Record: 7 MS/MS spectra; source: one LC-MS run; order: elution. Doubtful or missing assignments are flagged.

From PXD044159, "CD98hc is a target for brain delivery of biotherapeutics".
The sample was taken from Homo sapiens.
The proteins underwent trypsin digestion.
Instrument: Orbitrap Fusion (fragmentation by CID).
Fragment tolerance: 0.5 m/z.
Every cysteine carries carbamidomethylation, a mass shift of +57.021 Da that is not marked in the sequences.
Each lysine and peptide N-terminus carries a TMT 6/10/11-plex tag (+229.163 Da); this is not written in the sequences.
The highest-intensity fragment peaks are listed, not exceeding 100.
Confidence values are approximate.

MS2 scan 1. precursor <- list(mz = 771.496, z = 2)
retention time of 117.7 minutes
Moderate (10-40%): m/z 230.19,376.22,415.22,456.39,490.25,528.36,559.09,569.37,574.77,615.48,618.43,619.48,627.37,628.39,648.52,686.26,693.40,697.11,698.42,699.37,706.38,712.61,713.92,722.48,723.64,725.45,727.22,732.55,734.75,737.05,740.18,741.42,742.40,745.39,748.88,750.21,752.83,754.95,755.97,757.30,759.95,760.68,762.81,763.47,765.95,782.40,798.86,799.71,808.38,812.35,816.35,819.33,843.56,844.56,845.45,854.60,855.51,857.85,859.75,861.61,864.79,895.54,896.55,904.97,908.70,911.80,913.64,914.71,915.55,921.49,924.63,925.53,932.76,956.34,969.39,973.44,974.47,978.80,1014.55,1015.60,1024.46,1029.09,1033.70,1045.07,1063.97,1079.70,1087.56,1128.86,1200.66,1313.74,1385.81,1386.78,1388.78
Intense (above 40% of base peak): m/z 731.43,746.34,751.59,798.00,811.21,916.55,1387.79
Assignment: GQIVAILQNK - fairly high
Modifications: only the fixed ones
Backbone bonds with an ion: 9 of 9
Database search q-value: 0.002
Source protein: Rho guanine nucleotide exchange factor 37 (ARHGEF37, A1IGU5)
Protein positions: 530-539
Taxon: Homo sapiens
Stretches of unproven order: none
Peak annotations: 376.22: y1 +K; 490.25: y2 +N; 618.43: y3 +Q; 731.43: y4 +L; 844.56: y5 +I; 915.55: y6 +A; 1014.55: y7 +V; 628.39: y9++ +QI; 415.22: b2 +GQ; 528.36: b3 +I; 627.37: b4 +V; 698.42: b5 +A; 924.63: b7 +IL; 762.81: prec-H2O++; 763.47: prec-NH3++; 699.37: b5 isotope

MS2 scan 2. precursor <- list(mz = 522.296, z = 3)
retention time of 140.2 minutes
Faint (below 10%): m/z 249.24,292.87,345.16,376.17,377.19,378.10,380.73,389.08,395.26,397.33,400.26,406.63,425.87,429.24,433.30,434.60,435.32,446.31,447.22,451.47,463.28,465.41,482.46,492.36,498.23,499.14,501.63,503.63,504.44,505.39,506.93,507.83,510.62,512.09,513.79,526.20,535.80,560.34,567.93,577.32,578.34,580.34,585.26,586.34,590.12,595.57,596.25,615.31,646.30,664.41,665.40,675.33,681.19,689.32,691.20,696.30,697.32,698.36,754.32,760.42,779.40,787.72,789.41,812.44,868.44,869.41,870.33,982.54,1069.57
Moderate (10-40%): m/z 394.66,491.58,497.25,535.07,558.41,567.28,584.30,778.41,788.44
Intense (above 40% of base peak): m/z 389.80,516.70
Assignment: FSLSFGLSPPQR - high
Modifications: only the fixed ones
Backbone bonds with an ion: 4 of 11
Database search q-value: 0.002
Source protein: UPF0450 protein C17orf58 (C17orf58, Q2M2W7)
Protein positions: 173-184
Taxon: Homo sapiens
Stretches of unproven order: F1-G6, P10-R12
Peak annotations: 400.26: y3 +PQR; 497.25: y4 +P; 249.24: y4++; 584.30: y5 +S; 697.32: y6 +L; 868.44: b6; 491.58: b7++ +L; 535.07: b8++ +S; 567.28: y5-NH3; 516.70: prec-H2O+++; 698.36: y6 isotope

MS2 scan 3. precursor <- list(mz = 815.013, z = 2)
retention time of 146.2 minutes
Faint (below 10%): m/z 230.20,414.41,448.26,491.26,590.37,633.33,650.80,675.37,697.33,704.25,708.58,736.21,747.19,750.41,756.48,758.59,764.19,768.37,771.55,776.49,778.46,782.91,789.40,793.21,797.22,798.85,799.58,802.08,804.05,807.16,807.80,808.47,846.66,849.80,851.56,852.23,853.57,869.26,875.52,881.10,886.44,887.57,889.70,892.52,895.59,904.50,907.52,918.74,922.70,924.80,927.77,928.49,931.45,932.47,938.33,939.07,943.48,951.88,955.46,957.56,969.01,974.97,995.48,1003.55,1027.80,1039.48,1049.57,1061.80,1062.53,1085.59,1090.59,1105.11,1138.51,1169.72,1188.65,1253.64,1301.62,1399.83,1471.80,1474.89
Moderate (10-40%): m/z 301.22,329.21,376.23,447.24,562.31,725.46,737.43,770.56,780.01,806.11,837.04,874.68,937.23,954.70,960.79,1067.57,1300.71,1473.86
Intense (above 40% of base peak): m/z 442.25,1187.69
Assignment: VLPSHLITYK - low
Peak annotations: 376.23: y1 +K; 1003.55: y6; 1187.69: y8 +PS; 1300.71: y9 +L; 329.21: b1 +V; 442.25: b2 +L; 1253.64: b9; 1169.72: y8-H2O; 301.22: a1; 806.11: prec-H2O++; 1188.65: y8 isotope; 1301.62: y9 isotope

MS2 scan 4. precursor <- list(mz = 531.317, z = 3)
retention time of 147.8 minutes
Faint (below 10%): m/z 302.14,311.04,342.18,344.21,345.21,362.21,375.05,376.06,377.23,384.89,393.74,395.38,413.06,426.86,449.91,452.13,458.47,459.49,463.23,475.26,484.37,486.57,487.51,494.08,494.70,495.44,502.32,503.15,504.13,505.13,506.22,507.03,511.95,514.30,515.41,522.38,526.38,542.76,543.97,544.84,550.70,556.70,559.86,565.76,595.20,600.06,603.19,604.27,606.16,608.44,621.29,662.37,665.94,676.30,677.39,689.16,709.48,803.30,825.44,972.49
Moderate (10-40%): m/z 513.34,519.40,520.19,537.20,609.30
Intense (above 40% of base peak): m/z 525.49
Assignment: ILGYLNTNVLSR - fairly high
Modifications: only the fixed ones
Backbone bonds with an ion: 4 of 11
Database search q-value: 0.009
Source protein: Sodium-dependent neutral amino acid transporter SLC6A17 (SLC6A17, Q9H1V8)
Protein positions: 374-385
Taxon: Homo sapiens
Stretches of unproven order: I1-G3, L5-V9, S11-R12
Peak annotations: 513.34: b3 +ILG; 676.30: b4 +Y; 609.30: b9++; 665.94: b10++ +L; 495.44: b3-H2O; 525.49: prec-H2O+++; 514.30: b3 isotope; 677.39: b4 isotope

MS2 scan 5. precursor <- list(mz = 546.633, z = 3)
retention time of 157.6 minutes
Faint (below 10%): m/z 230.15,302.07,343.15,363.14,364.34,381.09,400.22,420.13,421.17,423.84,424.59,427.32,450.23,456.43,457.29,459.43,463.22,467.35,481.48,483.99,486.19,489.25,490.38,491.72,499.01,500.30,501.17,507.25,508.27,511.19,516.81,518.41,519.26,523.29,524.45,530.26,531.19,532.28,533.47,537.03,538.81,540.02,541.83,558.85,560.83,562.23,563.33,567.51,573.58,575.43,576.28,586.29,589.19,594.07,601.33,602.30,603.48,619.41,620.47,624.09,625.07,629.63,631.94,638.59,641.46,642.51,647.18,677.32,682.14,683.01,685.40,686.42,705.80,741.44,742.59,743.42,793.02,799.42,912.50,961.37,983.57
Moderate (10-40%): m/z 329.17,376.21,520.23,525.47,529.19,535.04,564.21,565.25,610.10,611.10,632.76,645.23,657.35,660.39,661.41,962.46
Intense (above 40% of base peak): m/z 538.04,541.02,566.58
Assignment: VAFLWDLGSGSTR - high
Modifications: only the fixed ones
Backbone bonds with an ion: 9 of 12
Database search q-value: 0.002
Source protein: Laminin subunit alpha-1 (LAMA1, P25391)
Protein positions: 2176-2188
Taxon: Homo sapiens
Stretches of unproven order: F3-L4, S11-R13
Peak annotations: 363.14: y3 +STR; 420.13: y4 +G; 507.25: y5 +S; 564.21: y6 +G; 677.32: y7 +L; 329.17: b1 +V; 400.22: b2 +A; 660.39: b4 +FL; 423.84: b5++ +W; 538.04: b7++ +DL; 566.58: b8++ +G; 610.10: b9++ +S; 519.26: a3; 529.19: b3-H2O or b7-H2O++; 961.37: b6 or y9-NH3; 541.02: prec-H2O+++; 565.25: y6 isotope

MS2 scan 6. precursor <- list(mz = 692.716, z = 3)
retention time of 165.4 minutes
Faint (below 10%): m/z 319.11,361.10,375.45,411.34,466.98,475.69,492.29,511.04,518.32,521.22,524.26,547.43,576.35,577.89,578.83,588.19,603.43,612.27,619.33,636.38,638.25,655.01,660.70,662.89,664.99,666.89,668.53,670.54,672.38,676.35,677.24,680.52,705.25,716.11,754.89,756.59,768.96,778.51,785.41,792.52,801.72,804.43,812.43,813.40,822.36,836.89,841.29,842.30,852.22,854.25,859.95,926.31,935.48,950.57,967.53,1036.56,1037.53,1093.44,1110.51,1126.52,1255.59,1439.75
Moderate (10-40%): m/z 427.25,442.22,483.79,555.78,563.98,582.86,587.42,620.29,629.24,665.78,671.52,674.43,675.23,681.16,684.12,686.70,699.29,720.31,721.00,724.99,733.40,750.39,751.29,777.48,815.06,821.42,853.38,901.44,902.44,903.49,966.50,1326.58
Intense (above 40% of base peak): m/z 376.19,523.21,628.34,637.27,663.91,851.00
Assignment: VLWPQLCEALNM(+15.99)K - high
Modifications: oxidation on M12
Backbone bonds with an ion: 10 of 12
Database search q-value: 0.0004
Stretches of unproven order: V1-L2, P4-Q5
Peak annotations: 376.19: y1 +K; 523.21: y2 +M(+15.99); 637.27: y3 +N; 319.11: y3++; 750.39: y4 +L; 821.42: y5 +A; 411.34: y5++; 950.57: y6 +E; 475.69: y6++; 1110.51: y7 +C; 555.78: y7++; 612.27: y8++ +L; 724.99: y10++ +PQ; 442.22: b2 +VL; 853.38: b5 +WPQ; 966.50: b6 +L; 483.79: b6++; 1126.52: b7 +C; 563.98: b7++; 1255.59: b8 +E; 1326.58: b9 +A; 663.91: b9++; 1439.75: b10 +L; 720.31: b10++; 777.48: b11++ +N; 851.00: b12++ +M(+15.99); 620.29: y3-NH3; 804.43: y5-NH3; 1093.44: y7-NH3; 655.01: b9-H2O++; 619.33: b8-H2O++ or y3-H2O; 628.34: b3 or b8++; 686.70: prec-H2O+++; 524.26: y2 isotope; 638.25: y3 isotope; 751.29: y4 isotope; 822.36: y5 isotope; 854.25: b5 isotope; 967.53: b6 isotope

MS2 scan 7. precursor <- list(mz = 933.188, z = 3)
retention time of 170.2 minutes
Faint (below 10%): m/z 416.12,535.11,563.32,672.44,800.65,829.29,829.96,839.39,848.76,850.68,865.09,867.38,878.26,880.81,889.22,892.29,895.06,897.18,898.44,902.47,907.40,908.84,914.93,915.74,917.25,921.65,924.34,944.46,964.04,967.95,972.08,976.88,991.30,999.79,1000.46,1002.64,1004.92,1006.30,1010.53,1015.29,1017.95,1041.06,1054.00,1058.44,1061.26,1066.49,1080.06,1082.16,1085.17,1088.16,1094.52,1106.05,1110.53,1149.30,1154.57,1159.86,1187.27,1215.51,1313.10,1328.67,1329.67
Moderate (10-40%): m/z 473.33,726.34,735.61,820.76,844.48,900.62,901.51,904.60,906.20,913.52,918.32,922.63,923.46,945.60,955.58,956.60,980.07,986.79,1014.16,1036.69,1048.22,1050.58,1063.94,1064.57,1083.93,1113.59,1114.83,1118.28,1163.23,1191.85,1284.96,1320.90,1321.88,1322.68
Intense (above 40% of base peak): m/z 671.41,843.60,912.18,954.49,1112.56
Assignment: WFYIDFGGLKPAGSEPTPK - high
Modifications: only the fixed ones
Backbone bonds with an ion: 14 of 18
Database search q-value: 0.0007
Source protein: Electrogenic aspartate/glutamate antiporter SLC25A12, mitochondrial (SLC25A12, O75746)
Protein positions: 604-622
Taxon: Homo sapiens
Stretches of unproven order: F6-G7, G13-S14, P16-T17, P18-K19
Peak annotations: 473.33: y2 +PK; 671.41: y4 +PT; 800.65: y5 +E; 944.46: y7 +GS; 735.61: y10++ +KPA; 820.76: y12++ +GL; 922.63: y14++ +FG; 980.07: y15++ +D; 1036.69: y16++ +I; 1118.28: y17++ +Y; 1191.85: y18++ +F; 416.12: b1 +W; 563.32: b2 +F; 726.34: b3 +Y; 839.39: b4 +I; 954.49: b5 +D; 1215.51: b8 +FGG; 1328.67: b9 +L; 843.60: b10++ +K; 892.29: b11++ +P; 999.79: b14++ +AGS; 1163.23: b17++ +EPT; 1112.56: y9 or b16++; 672.44: y4 isotope; 955.58: b5 isotope; 1329.67: b9 isotope